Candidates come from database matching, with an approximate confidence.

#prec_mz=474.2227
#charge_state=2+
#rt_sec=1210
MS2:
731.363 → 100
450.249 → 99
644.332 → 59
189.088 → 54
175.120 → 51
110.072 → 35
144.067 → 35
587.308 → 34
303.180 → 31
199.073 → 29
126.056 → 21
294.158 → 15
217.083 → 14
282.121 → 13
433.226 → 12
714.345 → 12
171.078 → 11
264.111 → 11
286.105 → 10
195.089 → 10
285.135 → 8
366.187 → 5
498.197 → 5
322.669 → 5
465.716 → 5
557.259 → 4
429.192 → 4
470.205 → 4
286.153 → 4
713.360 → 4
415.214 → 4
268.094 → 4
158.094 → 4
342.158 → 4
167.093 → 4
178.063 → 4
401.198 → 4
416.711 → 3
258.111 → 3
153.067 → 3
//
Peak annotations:
ion	m/z
Imm-H	110.072
y1-NH3	158.094
int(GH-CO)	167.093
y1	175.120
a2	189.088
int(GH)	195.089
b2-H2O	199.073
b2	217.083
int(SGH-H2O)	264.111
int(SGH)	282.121
int(HF)	285.135
b3-H2O	286.105
y2-NH3	286.153
y4^2+	294.158
y2	303.180
y5^2+	322.669
int(GHF)	342.158
y6^2+	366.187
y7^2+	416.711
int(SGHF)	429.192
y3-NH3	433.226
y3	450.249
a5	470.205
b5	498.197
y4	587.308
y5	644.332
y6-H2O	713.360
y6	731.363
Best match: DTSGHFQR (0.99)
Chemical formula: C39H58N14O14 | Intensity explained: 85% | Protein's organism: Homo sapiens | Measured neutral mass: 946.431 Da | Order not shown by the fragments: none

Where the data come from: In terms of species, the sample is from Homo sapiens. MS/MS fragmentation: HCD.